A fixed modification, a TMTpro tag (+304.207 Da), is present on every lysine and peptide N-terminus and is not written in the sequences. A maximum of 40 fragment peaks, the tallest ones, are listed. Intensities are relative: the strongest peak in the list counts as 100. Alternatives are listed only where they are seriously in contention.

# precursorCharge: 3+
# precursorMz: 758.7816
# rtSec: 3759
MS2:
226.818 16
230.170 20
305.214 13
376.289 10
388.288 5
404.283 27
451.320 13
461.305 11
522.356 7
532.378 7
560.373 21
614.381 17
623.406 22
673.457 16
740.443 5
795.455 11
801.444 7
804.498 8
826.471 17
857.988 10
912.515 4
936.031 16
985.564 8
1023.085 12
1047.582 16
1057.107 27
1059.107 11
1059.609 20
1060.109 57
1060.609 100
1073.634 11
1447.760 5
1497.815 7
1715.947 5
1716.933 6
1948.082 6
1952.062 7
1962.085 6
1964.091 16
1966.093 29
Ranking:
#1 VGVIMQDKGDTAK (99%)
Mods: only the fixed ones
Error: -0.2 ppm
Bond coverage: 10 of 12
Fragment matches: whole tag at 305.214; a1 at 376.289; b1 at 404.283; y1 at 451.320; b2 at 461.305; y2 at 522.356; a3 at 532.378; b3 at 560.373; y6²⁺ at 614.381; y3 at 623.406; b4 at 673.457; b8²⁺ at 740.443; y5 at 795.455; y9²⁺ at 801.444; b5 at 804.498; b10²⁺ at 826.471; y10²⁺ at 857.988; b12²⁺ at 912.515; y12²⁺ at 936.031; b7 at 1047.582

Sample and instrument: Digested with trypsin. What were the spectra measured on? Orbitrap Fusion Lumos.